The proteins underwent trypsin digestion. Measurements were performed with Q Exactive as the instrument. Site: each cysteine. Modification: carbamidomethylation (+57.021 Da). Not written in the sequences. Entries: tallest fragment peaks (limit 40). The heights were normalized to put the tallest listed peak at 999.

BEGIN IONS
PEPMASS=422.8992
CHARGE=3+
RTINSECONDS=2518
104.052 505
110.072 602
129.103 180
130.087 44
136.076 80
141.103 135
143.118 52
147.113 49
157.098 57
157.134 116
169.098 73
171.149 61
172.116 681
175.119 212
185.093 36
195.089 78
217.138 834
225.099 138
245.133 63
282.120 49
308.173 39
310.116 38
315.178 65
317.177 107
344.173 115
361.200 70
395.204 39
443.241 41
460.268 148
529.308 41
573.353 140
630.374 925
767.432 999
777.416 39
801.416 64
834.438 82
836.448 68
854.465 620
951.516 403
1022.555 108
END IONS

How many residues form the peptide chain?
Number of residues: 11.

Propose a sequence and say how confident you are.
MIAPSHGIVWR 0.99

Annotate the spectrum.
767.432: y6
630.374: y5
217.138: a2
854.465: y7
110.072: imm H
104.052: imm M
951.516: y8
175.119: y1
460.268: y3
573.353: y4
225.099: int(SH)
141.103: int(AP-CO)
344.173: y2-NH3
1022.555: y9
195.089: int(HG)
169.098: int(AP)
361.200: y2
836.448: y7-H2O
245.133: b2
157.098: int(PS-CO)
282.120: int(SHG)
443.241: y3-NH3
395.204: int(SHGI)
308.173: int(HGI)
185.093: int(PS)

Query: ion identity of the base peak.
It is y6 at m/z 767.432: the last 6 residues (HGIVWR), charge 1+.

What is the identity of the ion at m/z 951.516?
m/z 951.516 is identified as y8, representing the last 8 residues (PSHGIVWR), charge 1+.

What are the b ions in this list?
b2.